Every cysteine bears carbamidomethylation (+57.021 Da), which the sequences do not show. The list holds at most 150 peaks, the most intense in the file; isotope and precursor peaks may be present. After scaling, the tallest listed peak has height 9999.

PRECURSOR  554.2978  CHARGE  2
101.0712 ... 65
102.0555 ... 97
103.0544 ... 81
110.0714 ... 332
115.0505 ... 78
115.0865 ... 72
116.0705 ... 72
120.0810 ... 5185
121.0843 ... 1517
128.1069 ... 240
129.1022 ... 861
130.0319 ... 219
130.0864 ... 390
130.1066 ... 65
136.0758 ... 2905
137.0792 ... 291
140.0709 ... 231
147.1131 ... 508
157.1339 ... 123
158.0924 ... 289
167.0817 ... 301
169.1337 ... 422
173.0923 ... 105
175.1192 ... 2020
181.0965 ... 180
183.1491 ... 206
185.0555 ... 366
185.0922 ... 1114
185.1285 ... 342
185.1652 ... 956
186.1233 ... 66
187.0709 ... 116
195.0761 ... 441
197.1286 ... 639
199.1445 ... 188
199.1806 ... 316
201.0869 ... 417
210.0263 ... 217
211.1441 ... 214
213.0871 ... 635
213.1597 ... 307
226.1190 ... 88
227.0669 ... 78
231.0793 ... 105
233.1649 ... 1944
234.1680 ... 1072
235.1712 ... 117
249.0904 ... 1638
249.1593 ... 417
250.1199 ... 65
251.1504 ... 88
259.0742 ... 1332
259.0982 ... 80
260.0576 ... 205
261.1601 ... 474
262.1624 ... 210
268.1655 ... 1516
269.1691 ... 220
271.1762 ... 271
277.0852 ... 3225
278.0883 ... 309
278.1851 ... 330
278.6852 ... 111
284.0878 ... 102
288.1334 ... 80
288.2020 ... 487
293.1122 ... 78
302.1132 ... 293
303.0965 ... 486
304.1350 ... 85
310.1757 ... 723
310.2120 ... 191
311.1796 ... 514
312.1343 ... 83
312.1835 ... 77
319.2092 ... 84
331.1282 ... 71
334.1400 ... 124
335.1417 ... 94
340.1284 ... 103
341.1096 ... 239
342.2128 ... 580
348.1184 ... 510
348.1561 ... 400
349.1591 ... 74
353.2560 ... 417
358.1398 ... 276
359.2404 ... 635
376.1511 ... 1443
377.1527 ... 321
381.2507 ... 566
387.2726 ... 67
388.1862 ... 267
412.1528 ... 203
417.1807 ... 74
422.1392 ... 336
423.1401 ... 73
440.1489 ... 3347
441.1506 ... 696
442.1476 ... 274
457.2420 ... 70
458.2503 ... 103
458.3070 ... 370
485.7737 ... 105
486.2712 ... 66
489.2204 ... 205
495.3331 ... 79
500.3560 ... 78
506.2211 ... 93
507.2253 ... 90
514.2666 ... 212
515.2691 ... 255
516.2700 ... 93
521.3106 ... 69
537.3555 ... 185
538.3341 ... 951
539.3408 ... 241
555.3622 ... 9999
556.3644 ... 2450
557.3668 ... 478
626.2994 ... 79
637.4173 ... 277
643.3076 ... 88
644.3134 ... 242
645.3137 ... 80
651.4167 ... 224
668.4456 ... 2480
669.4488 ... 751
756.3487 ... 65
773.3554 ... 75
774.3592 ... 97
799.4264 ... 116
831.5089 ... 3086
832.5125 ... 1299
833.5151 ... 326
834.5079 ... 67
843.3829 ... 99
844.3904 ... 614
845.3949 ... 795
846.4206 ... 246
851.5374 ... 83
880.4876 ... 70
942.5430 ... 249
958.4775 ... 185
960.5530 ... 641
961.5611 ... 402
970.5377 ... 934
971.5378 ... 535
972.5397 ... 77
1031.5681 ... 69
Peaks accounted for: 175.1192 -> y1, 288.2020 -> y2, 359.2404 -> y3, 458.3070 -> y4, 278.1851 -> y5²⁺, 668.4456 -> y6, 831.5089 -> y7, 960.5530 -> y8, 277.0852 -> b2, 440.1489 -> b3, 158.0924 -> y1-NH3, 271.1762 -> y2-NH3, 342.2128 -> y3-NH3, 538.3341 -> y5-NH3, 651.4167 -> y6-NH3, 942.5430 -> y8-H2O, 213.0871 -> b2-CH4SO, 259.0742 -> b2-H2O, 376.1511 -> b3-CH4SO, 422.1392 -> b3-H2O, 249.0904 -> a2, 412.1528 -> a3, 157.1339 -> internal-AI-CO, 169.1337 -> internal-PV-CO, 183.1491 -> internal-IP-CO, 185.1285 -> internal-AI, 197.1286 -> internal-PV, 211.1441 -> internal-IP, 268.1655 -> internal-PVA, 293.1122 -> internal-EY, 310.2120 -> internal-IPV, 381.2507 -> internal-IPVA, 102.0555 -> imm. E, 136.0758 -> imm. Y, 137.0792 -> imm. Y M+1, 269.1691 -> internal-PVA M+1, 278.0883 -> b2 M+1, 278.6852 -> y5²⁺ M+1, 377.1527 -> b3-CH4SO M+1, 423.1401 -> b3-H2O M+1, 441.1506 -> b3 M+1, 539.3408 -> y5-NH3 M+1, 669.4488 -> y6 M+1, 832.5125 -> y7 M+1, 833.5151 -> y7 M+2, 961.5611 -> y8 M+1
Leading candidate: M(+15.99)EYIPVAIR
Confidence: 0.99
Modified residues: oxidation on M1
Molecular formula: C50H82N12O14S
Calculated monoisotopic mass: 1106.5794 Da
Species: Homo sapiens
Observed mass: 1106.581 Da

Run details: Species sampled: Homo sapiens. Conditions of this sample: material: ejaculated spermatozoa. Protein cleavage by trypsin. Note that fragmentation was by HCD.